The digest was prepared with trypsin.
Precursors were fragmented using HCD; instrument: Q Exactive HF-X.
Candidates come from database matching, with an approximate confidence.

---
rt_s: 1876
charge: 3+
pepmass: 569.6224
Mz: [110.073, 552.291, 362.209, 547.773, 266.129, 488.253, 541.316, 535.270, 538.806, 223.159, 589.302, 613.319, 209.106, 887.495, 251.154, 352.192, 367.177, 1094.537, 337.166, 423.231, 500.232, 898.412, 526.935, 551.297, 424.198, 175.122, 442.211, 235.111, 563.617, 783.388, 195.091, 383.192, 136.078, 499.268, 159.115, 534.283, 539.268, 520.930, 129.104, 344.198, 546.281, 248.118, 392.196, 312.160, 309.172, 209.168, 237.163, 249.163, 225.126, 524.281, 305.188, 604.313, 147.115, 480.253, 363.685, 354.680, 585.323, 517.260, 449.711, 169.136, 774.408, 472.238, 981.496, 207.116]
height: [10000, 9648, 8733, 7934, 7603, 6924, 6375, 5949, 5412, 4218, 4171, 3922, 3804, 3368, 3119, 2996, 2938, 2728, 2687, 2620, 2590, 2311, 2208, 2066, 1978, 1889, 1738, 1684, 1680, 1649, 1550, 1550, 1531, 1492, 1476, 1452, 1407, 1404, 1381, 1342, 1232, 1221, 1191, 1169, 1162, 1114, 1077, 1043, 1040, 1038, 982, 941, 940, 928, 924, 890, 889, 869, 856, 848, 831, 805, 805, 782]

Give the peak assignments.
175.12 = y(1)+; 488.25 = y(4)+; 589.30 = y(5)+; 363.69 = y(6)++; 783.39 = y(7)+; 392.20 = y(7)++; 898.41 = y(8)+; 449.71 = y(8)++; 1094.54 = y(10)+; 547.77 = y(10)++; 604.31 = y(11)++; 526.94 = y(14)+++; 266.13 = b(3)+; 337.17 = b(4)+; 500.23 = b(5)+; 613.32 = b(6)+; 981.50 = b(10)+; 354.68 = y(6)-H2O++; 383.19 = y(7)-H2O++; 248.12 = b(3)-H2O+; 309.17 = a(4)+; 472.24 = a(5)+; 585.32 = a(6)+; 563.62 = parent-H2O+++; 195.09 = internal GH; 207.12 = internal AY-CO; 209.11 = internal HA; 235.11 = internal AY; 312.16 = internal PVD; 110.07 = imm. H; 136.08 = imm. Y

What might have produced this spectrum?
AGHAYIPVDGHTPSER, 0.99